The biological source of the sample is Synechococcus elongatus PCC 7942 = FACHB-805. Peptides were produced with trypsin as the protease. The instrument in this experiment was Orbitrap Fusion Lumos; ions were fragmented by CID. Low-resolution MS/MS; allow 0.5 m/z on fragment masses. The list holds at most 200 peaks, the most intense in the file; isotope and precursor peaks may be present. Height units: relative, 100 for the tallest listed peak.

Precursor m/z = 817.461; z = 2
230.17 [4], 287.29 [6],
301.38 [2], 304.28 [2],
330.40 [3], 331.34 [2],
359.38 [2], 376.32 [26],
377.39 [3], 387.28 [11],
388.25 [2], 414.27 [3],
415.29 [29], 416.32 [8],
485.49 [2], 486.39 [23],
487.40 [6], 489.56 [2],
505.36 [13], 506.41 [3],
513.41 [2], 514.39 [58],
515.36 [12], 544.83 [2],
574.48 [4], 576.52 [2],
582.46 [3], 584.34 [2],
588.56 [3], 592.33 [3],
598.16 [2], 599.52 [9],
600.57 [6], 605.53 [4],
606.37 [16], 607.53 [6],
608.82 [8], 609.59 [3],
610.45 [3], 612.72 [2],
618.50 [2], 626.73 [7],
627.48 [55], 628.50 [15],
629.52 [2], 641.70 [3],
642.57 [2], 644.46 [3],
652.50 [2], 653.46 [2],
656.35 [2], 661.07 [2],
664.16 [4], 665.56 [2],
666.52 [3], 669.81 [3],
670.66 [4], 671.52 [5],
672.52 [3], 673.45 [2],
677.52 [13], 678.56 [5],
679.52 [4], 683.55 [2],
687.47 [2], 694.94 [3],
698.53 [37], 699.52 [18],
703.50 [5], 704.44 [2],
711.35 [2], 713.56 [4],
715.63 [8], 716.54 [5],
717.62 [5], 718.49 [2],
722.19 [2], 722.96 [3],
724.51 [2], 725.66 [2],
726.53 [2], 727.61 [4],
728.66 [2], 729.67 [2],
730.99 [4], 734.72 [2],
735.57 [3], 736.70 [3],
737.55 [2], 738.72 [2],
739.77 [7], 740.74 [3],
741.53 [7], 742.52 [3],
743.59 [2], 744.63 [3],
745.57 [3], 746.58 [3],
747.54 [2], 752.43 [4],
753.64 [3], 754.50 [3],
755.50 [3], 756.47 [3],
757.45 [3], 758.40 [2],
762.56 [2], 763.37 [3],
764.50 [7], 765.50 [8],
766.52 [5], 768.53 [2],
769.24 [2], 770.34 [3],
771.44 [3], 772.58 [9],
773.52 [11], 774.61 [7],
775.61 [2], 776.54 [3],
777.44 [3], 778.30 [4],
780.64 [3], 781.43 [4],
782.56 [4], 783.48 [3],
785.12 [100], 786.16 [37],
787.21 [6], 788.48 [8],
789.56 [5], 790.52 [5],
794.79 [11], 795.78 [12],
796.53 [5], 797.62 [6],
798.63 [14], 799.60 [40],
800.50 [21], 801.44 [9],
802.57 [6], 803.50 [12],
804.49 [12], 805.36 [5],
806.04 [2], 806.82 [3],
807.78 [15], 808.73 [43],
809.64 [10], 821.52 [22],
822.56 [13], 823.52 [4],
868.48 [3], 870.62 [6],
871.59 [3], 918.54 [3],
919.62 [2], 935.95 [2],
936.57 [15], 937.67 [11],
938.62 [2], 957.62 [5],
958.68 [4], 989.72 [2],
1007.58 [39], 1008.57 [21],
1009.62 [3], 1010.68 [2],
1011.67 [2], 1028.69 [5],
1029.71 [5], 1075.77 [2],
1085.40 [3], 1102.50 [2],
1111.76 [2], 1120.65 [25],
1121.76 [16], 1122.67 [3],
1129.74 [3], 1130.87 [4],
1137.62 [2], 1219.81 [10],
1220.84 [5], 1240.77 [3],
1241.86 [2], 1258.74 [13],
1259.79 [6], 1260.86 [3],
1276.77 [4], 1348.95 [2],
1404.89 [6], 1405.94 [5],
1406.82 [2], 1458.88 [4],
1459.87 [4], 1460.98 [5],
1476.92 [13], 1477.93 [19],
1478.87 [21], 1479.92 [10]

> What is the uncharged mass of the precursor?
1632.907 Da = 2 × (m/z − 1.00728).

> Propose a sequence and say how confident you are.
[+229.1629]-GQVIADGSATEK[+229.1629]
Match confidence: confident, 99%

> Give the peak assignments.
514.39: b3, 627.48: b4, 808.73: p-H2O^2, 1007.58: y8, 698.53: b5, 415.29: b2, 376.32: y1, 1120.65: y9, 486.39: a3, 821.52: y6, 1008.57: y8 iso1, 699.52: b5 iso1, 606.37: y3, 1121.76: y9 iso1, 628.50: b4 iso1, 936.57: y7, 505.36: y2, 1258.74: b11, 677.52: y4, 822.56: y6 iso1, 515.36: b3 iso1, 804.49: y6-NH3, 803.50: y6-H2O, 937.67: y7 iso1, 387.28: a2, 1219.81: y10, 599.52: a4, 416.32: b2 iso1, 764.50: y5, 870.62: b7, 1259.79: b11 iso1, 607.53: y3 iso1, 287.29: b1, 957.62: b8, 678.56: y4 iso1, 796.53: b6-NH3, 1028.69: b9, 805.36: y6-NH3 iso1, 1220.84: y10 iso1, 958.68: b8 iso1, 918.54: y7-H2O, 377.39: y1 iso1, 1129.74: b10, 506.41: y2 iso1, 871.59: b7 iso1, 919.62: y7-H2O iso1

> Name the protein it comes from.
DNA-directed RNA polymerase subunit beta (rpoB, Q31N17), residues 636 to 647; the same sequence is also encoded elsewhere (other genes: 1).

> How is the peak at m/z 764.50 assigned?
The ion y5 gives the peak at m/z 764.50; it corresponds to the last 5 residues (SATEK), charge 1+.

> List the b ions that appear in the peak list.
b1, b2, b3, b4, b5, b7, b8, b9, b10 and b11.

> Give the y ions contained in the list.
y1, y2, y3, y4, y5, y6, y7, y8, y9 and y10.